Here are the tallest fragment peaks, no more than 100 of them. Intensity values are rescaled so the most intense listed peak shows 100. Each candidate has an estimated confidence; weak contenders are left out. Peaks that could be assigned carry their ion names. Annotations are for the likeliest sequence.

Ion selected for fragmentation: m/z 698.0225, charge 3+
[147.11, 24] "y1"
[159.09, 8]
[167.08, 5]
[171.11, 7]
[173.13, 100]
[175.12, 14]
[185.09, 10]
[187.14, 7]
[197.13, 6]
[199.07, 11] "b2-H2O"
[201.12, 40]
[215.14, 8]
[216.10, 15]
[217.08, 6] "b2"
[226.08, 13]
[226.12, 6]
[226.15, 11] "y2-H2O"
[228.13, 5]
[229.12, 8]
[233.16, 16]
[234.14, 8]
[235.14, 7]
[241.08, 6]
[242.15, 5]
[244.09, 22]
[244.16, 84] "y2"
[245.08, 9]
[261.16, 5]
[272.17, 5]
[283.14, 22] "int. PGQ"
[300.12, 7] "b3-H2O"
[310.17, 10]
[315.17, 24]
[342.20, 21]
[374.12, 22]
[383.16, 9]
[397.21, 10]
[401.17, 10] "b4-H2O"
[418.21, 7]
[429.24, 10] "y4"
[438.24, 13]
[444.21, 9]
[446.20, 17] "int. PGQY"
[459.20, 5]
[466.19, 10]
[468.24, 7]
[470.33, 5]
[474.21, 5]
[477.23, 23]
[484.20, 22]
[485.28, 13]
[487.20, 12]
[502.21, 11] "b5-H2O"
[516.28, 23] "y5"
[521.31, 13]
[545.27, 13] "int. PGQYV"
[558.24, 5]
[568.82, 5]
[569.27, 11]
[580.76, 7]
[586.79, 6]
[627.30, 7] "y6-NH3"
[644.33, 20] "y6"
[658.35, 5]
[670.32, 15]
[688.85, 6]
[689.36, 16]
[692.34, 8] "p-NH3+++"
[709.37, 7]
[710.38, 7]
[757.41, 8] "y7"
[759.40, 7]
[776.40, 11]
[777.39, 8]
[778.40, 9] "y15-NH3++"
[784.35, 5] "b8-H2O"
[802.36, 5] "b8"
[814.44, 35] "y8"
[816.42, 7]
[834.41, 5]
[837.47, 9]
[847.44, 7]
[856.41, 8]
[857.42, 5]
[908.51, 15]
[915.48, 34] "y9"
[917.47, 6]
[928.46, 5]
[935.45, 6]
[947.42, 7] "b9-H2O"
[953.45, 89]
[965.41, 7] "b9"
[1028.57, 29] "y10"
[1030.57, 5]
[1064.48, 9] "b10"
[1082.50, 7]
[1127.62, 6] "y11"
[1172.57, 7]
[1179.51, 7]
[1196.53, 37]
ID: ESTTTPGQYVLTGLQSGQPK
How sure: confident, 99%
Formula: C90H146N24O33
Source protein: SHC-transforming protein 1 (SHC1, P29353)
Position in protein: 512-531
Species: Homo sapiens
Measured neutral mass: 2091.046 Da
Probable second peptide in the scan: TVNEPWTMGFSK/2 at m/z 698.83, with b2 201.12, y2 234.14, b3 315.17, y4 438.24, b4 444.21, y5 569.27, y6 670.32, y8 953.45, y10 1196.53

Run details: Derived from Homo sapiens. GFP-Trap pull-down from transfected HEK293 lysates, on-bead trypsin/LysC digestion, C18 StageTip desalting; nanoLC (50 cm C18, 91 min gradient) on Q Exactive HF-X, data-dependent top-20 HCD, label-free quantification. Experimental condition: strain: HEK293; material: cell lysate; extract: GFP-Trap affinity pull-down. The protease used was trypsin. Instrument used: Q Exactive HF-X. Fragmentation used: HCD.